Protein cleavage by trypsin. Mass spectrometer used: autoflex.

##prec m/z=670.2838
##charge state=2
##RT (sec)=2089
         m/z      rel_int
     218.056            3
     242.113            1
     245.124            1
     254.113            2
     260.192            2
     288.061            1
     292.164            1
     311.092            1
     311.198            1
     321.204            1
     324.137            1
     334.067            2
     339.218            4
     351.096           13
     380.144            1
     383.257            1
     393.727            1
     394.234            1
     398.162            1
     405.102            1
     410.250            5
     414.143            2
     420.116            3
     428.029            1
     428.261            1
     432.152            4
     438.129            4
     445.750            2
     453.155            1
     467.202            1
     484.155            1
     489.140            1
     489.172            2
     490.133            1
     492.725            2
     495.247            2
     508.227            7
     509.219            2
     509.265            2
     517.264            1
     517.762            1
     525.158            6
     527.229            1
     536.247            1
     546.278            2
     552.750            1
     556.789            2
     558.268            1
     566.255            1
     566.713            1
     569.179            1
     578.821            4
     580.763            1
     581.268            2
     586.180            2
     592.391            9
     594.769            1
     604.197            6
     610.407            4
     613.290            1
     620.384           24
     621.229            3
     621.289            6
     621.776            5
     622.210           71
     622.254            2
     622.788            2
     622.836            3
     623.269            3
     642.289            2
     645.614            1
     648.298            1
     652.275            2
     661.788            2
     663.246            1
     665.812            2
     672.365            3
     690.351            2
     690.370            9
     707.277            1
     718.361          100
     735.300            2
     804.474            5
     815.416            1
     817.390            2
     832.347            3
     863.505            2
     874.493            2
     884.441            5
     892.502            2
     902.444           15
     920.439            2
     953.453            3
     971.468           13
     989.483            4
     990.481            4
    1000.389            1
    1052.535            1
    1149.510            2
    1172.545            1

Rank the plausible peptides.
RLS(ph)APLPSSC(cam)GD
Estimated probability: 99%
Close rivals: -

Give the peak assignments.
[(718.361, "b6"), (622.210, "y6"), (620.384, "b6-H3PO4"), (902.444, "b8"), (971.468, "b9-H2O"), (351.096, "y3"), (690.370, "a6"), (508.227, "b4"), (604.197, "y6-H2O"), (621.289, "prec-H3PO4²⁺"), (525.158, "y5"), (410.250, "b4-H3PO4"), (884.441, "b8-H2O"), (804.474, "b8-H3PO4"), (990.481, "b9 M+1"), (989.483, "b9"), (432.152, "internal PSSC(cam)"), (339.218, "b3-H3PO4"), (438.129, "y4"), (420.116, "y4-H2O"), (832.347, "y8"), (1149.510, "b10"), (495.247, "b9²⁺"), (642.289, "internal PLPSSC(cam)"), (489.172, "internal PSSC(cam)G"), (735.300, "y7"), (815.416, "b7"), (566.255, "b10-H2O²⁺"), (594.769, "b11-H2O²⁺")]